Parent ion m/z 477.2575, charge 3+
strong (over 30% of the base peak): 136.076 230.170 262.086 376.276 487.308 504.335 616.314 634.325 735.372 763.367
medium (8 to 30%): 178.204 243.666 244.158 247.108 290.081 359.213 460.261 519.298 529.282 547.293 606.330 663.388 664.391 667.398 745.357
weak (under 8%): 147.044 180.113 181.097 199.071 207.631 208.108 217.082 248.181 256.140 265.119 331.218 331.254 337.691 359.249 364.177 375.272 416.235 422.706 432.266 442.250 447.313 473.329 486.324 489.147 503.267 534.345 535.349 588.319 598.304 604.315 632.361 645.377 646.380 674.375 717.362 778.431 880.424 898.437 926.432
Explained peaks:
m/z 136.076: Imm-Y
m/z 199.071: internal-SE-H2O
m/z 217.082: internal-SE
m/z 230.170: intact tag
m/z 244.158: y2-NH3^2
m/z 331.218: a1
m/z 359.213: b1
m/z 359.249: y1-NH3
m/z 376.276: y1
m/z 432.266: a2
m/z 442.250: b2-H2O
m/z 460.261: b2
m/z 486.324: y2-H2O
m/z 487.308: y2-NH3
m/z 504.335: y2
m/z 519.298: a3
m/z 529.282: b3-H2O
m/z 547.293: b3
m/z 606.330: a4
m/z 616.314: b4-H2O
m/z 634.325: b4
m/z 667.398: y3
m/z 735.372: a5
m/z 745.357: b5-H2O
m/z 763.367: b5
m/z 778.431: y4-H2O
m/z 898.437: a6
m/z 926.432: b6
Likeliest peptide: [TMT6plex]-ETSSEYQK[TMT6plex]
Confidence in the match: 0.99
Other possibilities: nothing close
PTMs: a TMT 6/10/11-plex tag on the N-terminus and a TMT 6/10/11-plex tag on K8; Formula: C56[13C]8H102N12[15N]2O22; Precursor error: +0.3 ppm; Bond coverage: 7 of 7; Protein match: Histamine N-methyltransferase (Hnmt, Q91VF2); Taxon: Mus musculus; Measured neutral mass: 1428.751 Da; Order taken from the database: none

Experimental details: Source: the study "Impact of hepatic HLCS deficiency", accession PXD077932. The analysed material came from Mus musculus. Sample details: run type: fraction series; material: liver; genotype: Hlcs floxed; time: 24 h fasted; tmt mix: eGFP-injected control and iCre-injected Hlcs liver knockout; fraction: 21. The proteins underwent trypsin digestion. Spectra were recorded on Orbitrap Fusion Lumos using HCD fragmentation.